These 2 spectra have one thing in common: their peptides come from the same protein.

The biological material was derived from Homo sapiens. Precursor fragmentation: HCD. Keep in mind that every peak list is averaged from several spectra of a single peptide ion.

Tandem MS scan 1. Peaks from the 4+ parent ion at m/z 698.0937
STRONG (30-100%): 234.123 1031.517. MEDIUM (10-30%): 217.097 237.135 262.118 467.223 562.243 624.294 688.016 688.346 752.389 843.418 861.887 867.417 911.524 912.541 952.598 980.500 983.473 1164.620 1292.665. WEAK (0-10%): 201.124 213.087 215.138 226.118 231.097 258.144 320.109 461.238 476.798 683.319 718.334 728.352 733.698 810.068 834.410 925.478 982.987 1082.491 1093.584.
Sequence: NFTEVHPDYGSHIQALLDKYNAEK, probability 0.99
Annotation:
213.087 internal PD
231.097 internal TE
234.123 a2
237.135 internal VH
258.144 y2-H2O
262.118 b2
461.238 y4
467.223 internal TEVH
624.294 y5
688.016 y18^3
688.346 y18^3 isotope
733.698 y19^3
752.389 y6
843.418 y22^3
867.417 y7
925.478 y16^2
980.500 y8
982.987 y17^2
983.473 y17^2 isotope
1031.517 y18^2
1093.584 y9
1164.620 y10
1292.665 y11

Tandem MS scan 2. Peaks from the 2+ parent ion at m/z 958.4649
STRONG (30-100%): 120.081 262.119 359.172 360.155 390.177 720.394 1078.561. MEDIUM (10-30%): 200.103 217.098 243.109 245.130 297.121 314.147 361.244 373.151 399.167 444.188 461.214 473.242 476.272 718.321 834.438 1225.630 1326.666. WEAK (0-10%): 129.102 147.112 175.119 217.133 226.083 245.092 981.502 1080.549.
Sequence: FNQAETFPFNPFDLTK, probability 0.99
Annotation:
120.081 immonium F
129.102 y1-H2O
147.112 y1
200.103 internal QA
217.133 internal FP-CO
243.109 internal NQ
245.092 b2-NH3
245.130 internal FP
262.119 b2
314.147 internal NQA
359.172 internal PFN
360.155 internal PFD
361.244 y3
373.151 b3-NH3
390.177 b3
444.188 b4-NH3
461.214 b4
473.242 internal PFDL
476.272 y4
718.321 internal PFNPFD
720.394 y6
834.438 y7
981.502 y8
1078.561 y9
1225.630 y10
1326.666 y11

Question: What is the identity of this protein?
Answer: Catalase (CAT, P04040).

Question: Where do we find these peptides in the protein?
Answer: FNQAETFPFNPFDLTK (286-301), NFTEVHPDYGSHIQALLDKYNAEK (481-504).

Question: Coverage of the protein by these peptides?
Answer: Of the 527 residues in the protein, the peptides cover 40, or 8%.